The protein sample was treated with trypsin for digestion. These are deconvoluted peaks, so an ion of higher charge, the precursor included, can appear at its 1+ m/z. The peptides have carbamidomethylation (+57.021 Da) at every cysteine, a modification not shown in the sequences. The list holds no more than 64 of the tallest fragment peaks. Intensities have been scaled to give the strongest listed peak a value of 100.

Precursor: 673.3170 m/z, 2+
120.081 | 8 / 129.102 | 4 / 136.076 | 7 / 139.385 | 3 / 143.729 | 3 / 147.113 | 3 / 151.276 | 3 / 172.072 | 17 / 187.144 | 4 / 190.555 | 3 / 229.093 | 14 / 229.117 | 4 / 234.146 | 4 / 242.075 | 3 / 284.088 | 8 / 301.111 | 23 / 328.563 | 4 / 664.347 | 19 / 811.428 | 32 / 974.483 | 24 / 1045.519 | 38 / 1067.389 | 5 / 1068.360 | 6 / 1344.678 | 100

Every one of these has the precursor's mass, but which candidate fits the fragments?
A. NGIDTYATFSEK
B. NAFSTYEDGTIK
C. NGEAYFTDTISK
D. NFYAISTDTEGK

C
Matches (b and y ions) = 2 for A, 1 for B, 8 for C and 1 for D.

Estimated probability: 99%
Peak annotations: y9+ 1045.52 | y7+ 811.43 | y8+ 974.48 | b3+ 301.11 | y6+ 664.35 | b2+ 172.07 | b3-NH3+ 284.09 | F immonium 120.08 | Y immonium 136.08 | y2+ 234.15 | y1-H2O+ 129.10 | y1+ 147.11